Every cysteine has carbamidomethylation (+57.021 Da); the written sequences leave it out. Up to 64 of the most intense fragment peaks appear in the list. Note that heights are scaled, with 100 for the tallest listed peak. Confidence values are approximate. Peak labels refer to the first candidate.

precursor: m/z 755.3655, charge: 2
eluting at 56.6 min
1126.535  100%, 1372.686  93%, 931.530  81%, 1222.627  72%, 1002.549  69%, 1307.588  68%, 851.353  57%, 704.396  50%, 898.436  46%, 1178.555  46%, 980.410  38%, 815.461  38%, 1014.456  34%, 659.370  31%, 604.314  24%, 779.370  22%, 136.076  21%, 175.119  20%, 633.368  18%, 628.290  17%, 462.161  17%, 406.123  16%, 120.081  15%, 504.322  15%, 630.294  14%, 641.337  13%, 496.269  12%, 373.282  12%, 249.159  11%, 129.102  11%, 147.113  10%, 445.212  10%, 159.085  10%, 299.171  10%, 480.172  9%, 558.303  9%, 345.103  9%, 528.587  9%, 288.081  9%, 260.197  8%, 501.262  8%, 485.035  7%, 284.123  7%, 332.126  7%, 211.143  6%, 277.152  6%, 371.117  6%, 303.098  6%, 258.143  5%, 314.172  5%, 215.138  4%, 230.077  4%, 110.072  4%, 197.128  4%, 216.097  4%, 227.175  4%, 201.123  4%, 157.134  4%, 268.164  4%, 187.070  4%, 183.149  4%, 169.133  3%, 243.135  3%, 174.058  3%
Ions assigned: [(129.102, "y1-H2O"), (136.076, "immonium Y"), (147.113, "y1"), (230.077, "GDG internal"), (260.197, "y2"), (288.081, "b3"), (299.171, "ANL internal"), (314.172, "LAE internal"), (332.126, "AEM internal"), (345.103, "b4"), (373.282, "y3"), (445.212, "LAEM internal"), (504.322, "y4"), (633.368, "y5"), (704.396, "y6"), (931.530, "y8"), (1002.549, "y9"), (1222.627, "y11")]
Match: DGDGYANLAEMLLK (prob. 99%)
Calculated mass: 1508.7181 Da | Cleavages seen: 10 of 13 | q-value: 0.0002 | Observed mass: 1508.716 Da

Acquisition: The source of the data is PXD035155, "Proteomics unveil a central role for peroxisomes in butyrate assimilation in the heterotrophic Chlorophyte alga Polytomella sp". The sample originates from Polytomella sp. SAG 198.80. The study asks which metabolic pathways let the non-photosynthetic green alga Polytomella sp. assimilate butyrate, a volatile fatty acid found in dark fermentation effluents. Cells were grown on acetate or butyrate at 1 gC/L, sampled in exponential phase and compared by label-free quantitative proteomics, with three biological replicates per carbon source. Recorded for this sample: strain: SAG 198.80; material: cells; medium: HBP medium with butyrate (1 gC/L); time: exponential growth phase. The digesting enzyme was trypsin. Measured on Q Exactive HF.